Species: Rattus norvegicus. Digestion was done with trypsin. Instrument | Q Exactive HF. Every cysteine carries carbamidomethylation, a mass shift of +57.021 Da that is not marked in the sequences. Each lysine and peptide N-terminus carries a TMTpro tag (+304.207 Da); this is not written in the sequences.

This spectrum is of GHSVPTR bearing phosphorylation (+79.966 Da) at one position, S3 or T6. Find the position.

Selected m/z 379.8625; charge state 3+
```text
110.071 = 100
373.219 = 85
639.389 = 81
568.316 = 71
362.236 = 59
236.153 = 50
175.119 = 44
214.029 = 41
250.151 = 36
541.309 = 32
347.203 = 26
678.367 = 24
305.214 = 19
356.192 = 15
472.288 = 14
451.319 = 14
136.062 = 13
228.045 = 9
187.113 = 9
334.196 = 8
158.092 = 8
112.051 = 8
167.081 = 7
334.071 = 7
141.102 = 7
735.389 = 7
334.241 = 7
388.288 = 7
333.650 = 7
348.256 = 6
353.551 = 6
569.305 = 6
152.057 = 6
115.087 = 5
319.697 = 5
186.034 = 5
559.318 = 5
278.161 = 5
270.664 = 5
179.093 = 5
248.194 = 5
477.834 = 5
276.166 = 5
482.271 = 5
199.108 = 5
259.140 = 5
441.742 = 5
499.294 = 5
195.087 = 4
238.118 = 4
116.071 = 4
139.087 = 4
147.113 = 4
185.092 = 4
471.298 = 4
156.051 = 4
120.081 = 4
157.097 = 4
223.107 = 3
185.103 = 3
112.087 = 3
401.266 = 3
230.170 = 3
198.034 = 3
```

When tested against y3²⁺ at 187.113, y3 at 373.219 and y4 at 472.288, the placement at S3 holds and the placement at T6 does not. Position of the modification: S3. Written out: GHS[+79.9663]VPTR.

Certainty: secure
Peak annotations:
mz,ion
110.07,H immonium
112.09,R-NH3 immonium
158.09,y1-NH3
175.12,y1
187.11,y3²⁺
199.11,int. PT
250.15,b2²⁺
259.14,y2-NH3
276.17,y2
305.21,tag ion
333.65,b3²⁺
334.20,b4-H3PO4²⁺
334.24,a1
347.20,p-H3PO4³⁺
356.19,y3-NH3
362.24,b1
373.22,y3
471.30,a2
472.29,y4
499.29,b2
541.31,y5-H3PO4
568.32,b3-H3PO4
678.37,y6-H3PO4